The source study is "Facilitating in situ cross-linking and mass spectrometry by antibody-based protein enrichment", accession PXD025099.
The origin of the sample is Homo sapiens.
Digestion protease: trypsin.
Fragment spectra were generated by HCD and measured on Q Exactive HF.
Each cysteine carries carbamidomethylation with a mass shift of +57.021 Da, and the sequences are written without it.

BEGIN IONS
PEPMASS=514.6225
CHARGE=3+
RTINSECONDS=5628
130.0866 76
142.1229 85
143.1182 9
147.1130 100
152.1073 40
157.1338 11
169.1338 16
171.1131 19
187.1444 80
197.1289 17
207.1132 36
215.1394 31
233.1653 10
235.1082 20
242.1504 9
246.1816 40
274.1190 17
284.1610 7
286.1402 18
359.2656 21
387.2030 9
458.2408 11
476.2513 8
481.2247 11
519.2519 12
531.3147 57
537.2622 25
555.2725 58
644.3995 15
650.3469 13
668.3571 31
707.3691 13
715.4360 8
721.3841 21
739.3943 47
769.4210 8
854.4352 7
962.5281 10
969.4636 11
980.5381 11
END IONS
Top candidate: LTSFIGAIAIGDLVK + an aluminium ion in place of three protons (+23.958 Da) (site open), probability 90%
Protein: T-complex protein 1 subunit beta (CCT2, P78371); Protein positions: 26-40; Neutral mass: 1540.846 Da
Peak annotations:
130.0866 y1-NH3
143.1182 internal IG-CO
147.1130 y1
171.1131 internal IG
187.1444 a2
197.1289 b2-H2O
207.1132 internal SF-CO
215.1394 b2
235.1082 internal SF
242.1504 internal IGA
246.1816 y2
284.1610 b3-H2O
359.2656 y3
481.2247 y4-NH3
537.2622 y5-H2O
555.2725 y5
650.3469 y6-H2O
668.3571 y6
721.3841 y7-H2O
739.3943 y7
962.5281 y10-H2O
980.5381 y10